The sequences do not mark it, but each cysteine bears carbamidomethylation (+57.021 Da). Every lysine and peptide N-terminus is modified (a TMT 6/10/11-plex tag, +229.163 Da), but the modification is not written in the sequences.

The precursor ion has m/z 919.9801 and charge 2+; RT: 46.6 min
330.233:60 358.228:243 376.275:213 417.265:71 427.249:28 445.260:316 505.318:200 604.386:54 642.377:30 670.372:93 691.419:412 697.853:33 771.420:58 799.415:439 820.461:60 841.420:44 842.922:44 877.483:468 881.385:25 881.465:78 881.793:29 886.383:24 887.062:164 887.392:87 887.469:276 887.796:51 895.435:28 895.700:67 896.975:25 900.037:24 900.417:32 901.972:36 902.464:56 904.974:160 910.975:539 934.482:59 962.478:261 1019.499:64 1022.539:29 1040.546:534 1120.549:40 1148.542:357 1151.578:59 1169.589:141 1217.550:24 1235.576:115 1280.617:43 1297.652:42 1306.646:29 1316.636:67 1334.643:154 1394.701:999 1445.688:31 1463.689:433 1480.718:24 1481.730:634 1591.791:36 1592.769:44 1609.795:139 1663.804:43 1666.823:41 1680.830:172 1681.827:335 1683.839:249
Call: QSPQEYGESVEK
Chance of being right: 0.99
Mods: only the fixed ones
Formula: C74[13C]8H129N17[15N]2O28
Explained intensity: 76%
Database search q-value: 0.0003
Source protein: Aminopeptidase P (APP, A0A144A2H0)
Precursor neutral mass: 1837.946 Da
Residues the ladder does not order: none
Assignments:
330.233 60 a1+
358.228 243 b1+
376.275 213 y1+
417.265 71 a2+
427.249 28 b2-H2O+
445.260 316 b2+
505.318 200 y2+
604.386 54 y3+
642.377 30 a4+
670.372 93 b4+
691.419 412 y4+
697.853 33 y10++
771.420 58 a5+
799.415 439 b5+
820.461 60 y5+
841.420 44 ?
842.922 44 ?
877.483 468 y6+
881.385 25 ?
881.465 78 ?
881.793 29 ?
886.383 24 ?
887.062 164 ?
887.392 87 ?
887.469 276 ?
887.796 51 ?
895.435 28 ?
895.700 67 ?
896.975 25 ?
900.037 24 ?
900.417 32 ?
901.972 36 ?
902.464 56 ?
904.974 160 ?
910.975 539 parent-H2O++
934.482 59 a6+
962.478 261 b6+
1019.499 64 b7+
1022.539 29 y7-H2O+
1040.546 534 y7+
1120.549 40 a8+
1148.542 357 b8+
1151.578 59 y8-H2O+
1169.589 141 y8+
1217.550 24 ?
1235.576 115 b9+
1280.617 43 y9-NH3+
1297.652 42 y9+
1306.646 29 a10+
1316.636 67 b10-H2O+
1334.643 154 b10+
1394.701 999 y10+
1445.688 31 ?
1463.689 433 b11+
1480.718 24 ?
1481.730 634 y11+
1591.791 36 ?
1592.769 44 ?
1609.795 139 ?
1663.804 43 ?
1666.823 41 ?
1680.830 172 ?
1681.827 335 ?
1683.839 249 ?

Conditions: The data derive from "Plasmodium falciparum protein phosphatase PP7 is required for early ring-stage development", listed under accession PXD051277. The analysed material came from Plasmodium falciparum 3D7. The study examines the role of the calcium-dependent phosphatase PP7 in asexual blood-stage Plasmodium falciparum using a rapamycin-inducible DiCre gene disruption line. Schizonts from vehicle (DMSO) and rapamycin-treated PP7-HA:loxP parasites (five replicates each) were pooled into one TMT10plex set for phosphoproteomics, so each run mixes both conditions. Experimental condition: strain: 3D7 DiCre PP7-HA:loxP; material: schizonts (saponin-lysed parasite pellet); medium: RPMI 1640 with Albumax II in human erythrocytes; extract: SMOAC phosphopeptide enrichment, basic reversed-phase fractionation; tmt channels: vehicle (DMSO) vs rapamycin-induced PP7 disruption, 5 each; fraction: fraction 4. The proteins underwent trypsin digestion. Spectra were acquired by CID fragmentation; the instrument was Orbitrap Eclipse.